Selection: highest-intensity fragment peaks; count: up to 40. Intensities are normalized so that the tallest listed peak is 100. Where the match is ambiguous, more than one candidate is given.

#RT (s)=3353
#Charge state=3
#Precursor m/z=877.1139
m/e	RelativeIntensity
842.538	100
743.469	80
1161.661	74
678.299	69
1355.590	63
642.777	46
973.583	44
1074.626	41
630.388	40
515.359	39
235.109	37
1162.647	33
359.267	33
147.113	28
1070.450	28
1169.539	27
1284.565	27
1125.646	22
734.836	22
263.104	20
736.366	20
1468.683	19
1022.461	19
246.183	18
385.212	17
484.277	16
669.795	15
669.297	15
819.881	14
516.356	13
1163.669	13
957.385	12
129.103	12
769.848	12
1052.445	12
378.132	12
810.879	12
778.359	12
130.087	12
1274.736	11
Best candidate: DFN[+0.9840]GNPHSSIVDALSTMVIDGVLVK - 95%
Elemental formula: C115H185N29O39S
Calculated mass: 2628.3105 Da
Explained intensity: 87%
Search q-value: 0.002
Order not shown by the fragments: D1-F2, G4-S9, G21-V22
Identified fragments: y1-H2O (129.103), y1-NH3 (130.087), y1 (147.113), a2 (235.109), y2 (246.183), b2 (263.104), y3 (359.267), b3 (378.132), int. VIDG (385.212), y5 (515.359), y6 (630.388), b12++ (642.777), b13-H2O++ (669.297), b13-NH3++ (669.795), b13++ (678.299), b14++ (734.836), y7 (743.469), b15-NH3++ (769.848), b15++ (778.359), b16-H2O++ (819.881), y8 (842.538), b9 (957.385), y9 (973.583), b10-H2O (1052.445), b10 (1070.450), y10 (1074.626), y11 (1161.661), b11 (1169.539), y12 (1274.736), b12 (1284.565), b13 (1355.590), b14 (1468.683)

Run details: The specimen is from Desulfofundulus sp. TPOSR. Conditions of this sample: strain: TPOSR (DSM 110707); genome: GCF_011393055.1; material: cells; treatment: lactate (20 mM) as electron donor; time: mid-exponential phase. Proteins were digested with trypsin. The fragmentation method was HCD, and the measurements were made on Orbitrap Exploris 480.